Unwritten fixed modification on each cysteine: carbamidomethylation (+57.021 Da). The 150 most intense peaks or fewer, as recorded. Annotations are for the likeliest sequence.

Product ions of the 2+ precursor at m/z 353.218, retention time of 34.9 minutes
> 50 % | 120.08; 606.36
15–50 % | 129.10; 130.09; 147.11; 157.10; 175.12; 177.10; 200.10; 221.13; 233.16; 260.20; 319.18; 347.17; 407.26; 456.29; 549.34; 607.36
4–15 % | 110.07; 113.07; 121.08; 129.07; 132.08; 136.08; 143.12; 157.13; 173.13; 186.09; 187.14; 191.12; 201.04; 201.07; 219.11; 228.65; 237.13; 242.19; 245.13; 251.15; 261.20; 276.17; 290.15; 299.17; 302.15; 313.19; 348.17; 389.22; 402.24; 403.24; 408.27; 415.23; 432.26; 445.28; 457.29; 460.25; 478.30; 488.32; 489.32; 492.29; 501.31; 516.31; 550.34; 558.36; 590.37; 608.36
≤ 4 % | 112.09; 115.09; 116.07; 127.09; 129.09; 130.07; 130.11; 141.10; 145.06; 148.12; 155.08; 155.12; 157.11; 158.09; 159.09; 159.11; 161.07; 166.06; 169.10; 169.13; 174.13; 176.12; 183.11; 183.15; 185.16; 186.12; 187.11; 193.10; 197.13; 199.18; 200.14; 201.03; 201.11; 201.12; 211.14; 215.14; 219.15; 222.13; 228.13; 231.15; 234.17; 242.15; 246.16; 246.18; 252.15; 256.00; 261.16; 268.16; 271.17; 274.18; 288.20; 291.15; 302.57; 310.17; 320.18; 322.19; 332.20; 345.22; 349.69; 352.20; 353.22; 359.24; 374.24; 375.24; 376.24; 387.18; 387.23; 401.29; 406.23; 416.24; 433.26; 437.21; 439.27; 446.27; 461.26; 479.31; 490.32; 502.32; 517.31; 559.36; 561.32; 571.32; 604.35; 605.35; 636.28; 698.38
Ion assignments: 147.11 y1 +K, 260.20 y2 +L, 407.26 y3 +F, 478.30 y4 +A, 549.34 y5 +A, 606.36 y6 +G, 157.10 b2 +VG, 228.13 b3 +A, 299.17 b4 +A, 130.09 y1-NH3, 242.19 y2-H2O, 129.10 a2, 200.14 a3, 271.17 a4, 129.07 internal-GA, 191.12 internal-AF-CO, 200.10 internal-GAA, 219.11 internal-AF, 233.16 internal-FL-CO, 261.16 internal-FL, 290.15 internal-AAF, 332.20 internal-AFL, 347.17 internal-GAAF, 120.08 immonium F, 121.08 immonium F isotope, 130.11 a2 isotope, 148.12 y1 isotope, 234.17 internal-FL-CO isotope, 261.20 y2 isotope, 291.15 internal-AAF isotope, 348.17 internal-GAAF isotope, 408.27 y3 isotope, 479.31 y4 isotope, 550.34 y5 isotope, 607.36 y6 isotope, 608.36 y6 2nd isotope
Leading candidate: VGAAFLK [99%]
Modifications: none; Elemental formula: C34H56N8O8; Explained intensity: 52%; Backbone bonds with an ion: 6 of 6; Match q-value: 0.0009; Protein: Aspartate aminotransferase (GEV33_011180, A0A8J6HCM0); Location: 103-109; Species: Tenebrio molitor; Measured neutral mass: 704.421 Da

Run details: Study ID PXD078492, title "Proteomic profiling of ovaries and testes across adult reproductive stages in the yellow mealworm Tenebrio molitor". Taxon: Tenebrio molitor. Experimental condition: material: ovary; time: 1 days post-eclosion. The peptides result from digestion with trypsin. Instrument and fragmentation method: Q Exactive HF, HCD.